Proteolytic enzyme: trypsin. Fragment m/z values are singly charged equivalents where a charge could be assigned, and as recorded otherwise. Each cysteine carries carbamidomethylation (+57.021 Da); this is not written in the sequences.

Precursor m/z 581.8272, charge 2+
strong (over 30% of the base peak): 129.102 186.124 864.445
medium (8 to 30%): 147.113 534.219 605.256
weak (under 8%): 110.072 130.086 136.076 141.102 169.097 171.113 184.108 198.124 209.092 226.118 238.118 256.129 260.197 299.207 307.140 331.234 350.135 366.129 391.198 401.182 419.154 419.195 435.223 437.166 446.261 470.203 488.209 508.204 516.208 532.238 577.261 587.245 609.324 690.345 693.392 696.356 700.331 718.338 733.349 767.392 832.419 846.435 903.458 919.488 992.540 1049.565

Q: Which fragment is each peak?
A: 147.113 -> y(1) +K | 260.197 -> y(2) +I | 331.234 -> y(3) +A | 446.261 -> y(4) +D | 609.324 -> y(5) +Y | 696.356 -> y(6) +S | 767.392 -> y(7) +A | 864.445 -> y(8) +P | 992.540 -> y(9) +K | 1049.565 -> y(10) +G | 171.113 -> b(2) +LG | 299.207 -> b(3) +K | 832.419 -> b(8) | 903.458 -> b(9) +A | 129.102 -> y(1)-H2O | 130.086 -> y(1)-NH3 | 846.435 -> y(8)-H2O | 238.118 -> internal PAS-H2O | 256.129 -> internal PAS | 350.135 -> internal YDA | 366.129 -> internal SYD | 419.195 -> internal PASY | 437.166 -> internal ASYD | 534.219 -> internal PASYD | 605.256 -> internal PASYDA | 136.076 -> immonium Y

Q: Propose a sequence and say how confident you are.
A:
  LGKPASYDAIK (confidence 0.99)

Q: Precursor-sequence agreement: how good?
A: With a calculated m/z of 581.8270, the error comes to +0.4 ppm.